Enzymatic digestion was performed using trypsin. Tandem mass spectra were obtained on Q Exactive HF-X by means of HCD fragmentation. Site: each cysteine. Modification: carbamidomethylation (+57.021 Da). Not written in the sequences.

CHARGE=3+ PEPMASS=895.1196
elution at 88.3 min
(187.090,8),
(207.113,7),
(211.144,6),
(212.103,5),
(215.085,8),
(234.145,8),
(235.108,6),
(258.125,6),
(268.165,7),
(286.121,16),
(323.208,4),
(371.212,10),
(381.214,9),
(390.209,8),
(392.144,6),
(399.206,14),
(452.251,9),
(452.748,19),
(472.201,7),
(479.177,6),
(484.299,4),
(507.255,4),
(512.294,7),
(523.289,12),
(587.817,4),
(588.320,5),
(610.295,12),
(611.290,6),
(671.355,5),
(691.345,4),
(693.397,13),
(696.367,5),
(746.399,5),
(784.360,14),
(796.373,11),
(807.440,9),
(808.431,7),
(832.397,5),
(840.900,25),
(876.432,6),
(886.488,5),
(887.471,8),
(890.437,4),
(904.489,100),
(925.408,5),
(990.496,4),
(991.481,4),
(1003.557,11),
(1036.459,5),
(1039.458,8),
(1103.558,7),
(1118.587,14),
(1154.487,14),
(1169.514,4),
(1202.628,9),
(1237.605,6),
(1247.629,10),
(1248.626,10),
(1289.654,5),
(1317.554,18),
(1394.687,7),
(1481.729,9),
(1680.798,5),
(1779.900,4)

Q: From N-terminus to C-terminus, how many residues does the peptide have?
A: Residues: 25.

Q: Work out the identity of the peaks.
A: 234.145 (y_2), 381.214 (y_3), 452.251 (y_4), 523.289 (y_5), 693.397 (y_7), 807.440 (y_8), 904.489 (y_9), 452.748 (y_9^2+), 1003.557 (y_10), 1118.587 (y_11), 1247.629 (y_12), 1394.687 (y_13), 1481.729 (y_14), 211.144 (b_2), 268.165 (b_3), 399.206 (b_4), 512.294 (b_5), 746.399 (b_7), 1103.558 (b_10), 1202.628 (b_11), 1289.654 (b_12), 1680.798 (b_15), 840.900 (b_15^2+), 890.437 (b_16^2+), 886.488 (y_9-H2O), 887.471 (y_9-NH3), 371.212 (a_4), 484.299 (a_5), 207.113 (internal SF-CO), 212.103 (internal PN), 235.108 (internal SF), 286.121 (internal PGM), 392.144 (internal FED), 479.177 (internal SFED), 1248.626 (y_12 isotope)

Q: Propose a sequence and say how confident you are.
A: LPGMLSFKDNVSFEDVPNGLAAFSK (99%)

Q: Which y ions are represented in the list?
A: y2, y3, y4, y5, y7, y8, y9, y10, y11, y12, y13 and y14.